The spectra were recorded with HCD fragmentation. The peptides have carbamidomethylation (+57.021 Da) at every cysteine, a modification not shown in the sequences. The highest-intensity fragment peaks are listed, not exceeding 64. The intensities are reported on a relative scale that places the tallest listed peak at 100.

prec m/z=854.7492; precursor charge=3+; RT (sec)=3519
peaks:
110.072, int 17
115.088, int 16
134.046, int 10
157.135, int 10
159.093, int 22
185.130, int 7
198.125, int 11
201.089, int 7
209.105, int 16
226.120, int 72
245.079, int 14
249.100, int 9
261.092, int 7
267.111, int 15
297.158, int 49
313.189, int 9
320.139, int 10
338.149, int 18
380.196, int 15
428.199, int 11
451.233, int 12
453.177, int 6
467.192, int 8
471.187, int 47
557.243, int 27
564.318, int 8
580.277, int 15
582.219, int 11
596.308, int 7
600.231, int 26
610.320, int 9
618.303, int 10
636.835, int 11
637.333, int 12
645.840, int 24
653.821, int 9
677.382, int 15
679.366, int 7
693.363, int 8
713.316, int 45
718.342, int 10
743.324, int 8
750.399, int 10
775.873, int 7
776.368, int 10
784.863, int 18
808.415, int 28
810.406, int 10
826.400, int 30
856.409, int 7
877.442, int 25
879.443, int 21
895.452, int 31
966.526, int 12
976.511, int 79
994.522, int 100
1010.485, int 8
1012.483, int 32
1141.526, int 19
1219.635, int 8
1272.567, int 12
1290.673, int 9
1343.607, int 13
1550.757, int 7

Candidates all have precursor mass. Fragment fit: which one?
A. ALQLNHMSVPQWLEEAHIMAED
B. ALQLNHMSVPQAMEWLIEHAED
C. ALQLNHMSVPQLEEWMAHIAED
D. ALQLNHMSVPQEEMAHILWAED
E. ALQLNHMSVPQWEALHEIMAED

B. Count the b and y ions that match: 11 for A, 21 for B, 11 for C, 11 for D and 11 for E.

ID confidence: 0.99
Peak labels: y1 (134.046), y4 (471.187), y5 (600.231), y6 (713.316), y7 (826.400), y8 (1012.483), y9 (1141.526), y10 (1272.567), y11 (1343.607), y13 2+ (784.863), b2 (185.130), b3 (313.189), b6 (677.382), b7 (808.415), b8 (895.452), b9 (994.522), b11 (1219.635), b11 2+ (610.320), b12 (1290.673), b12 2+ (645.840), b14 (1550.757), y2-H2O (245.079), y4-H2O (453.177), y5-H2O (582.219), b8-H2O (877.442), b9-H2O (976.511), b12-H2O 2+ (636.835), b12-NH3 2+ (637.333), a2 (157.135), a9 (966.526), int PQ-CO (198.125), int AE (201.089), int HA (209.105), int PQ (226.120), int EH-H2O (249.100), int ME (261.092), int EH (267.111), int PQA (297.158), int EHA-H2O (320.139), int EHA (338.149), int IEH (380.196), int PQAM (428.199), int IEHA (451.233), int EHAE (467.192), int PQAME (557.243), int PQAMEW (743.324), imm H (110.072), imm W (159.093)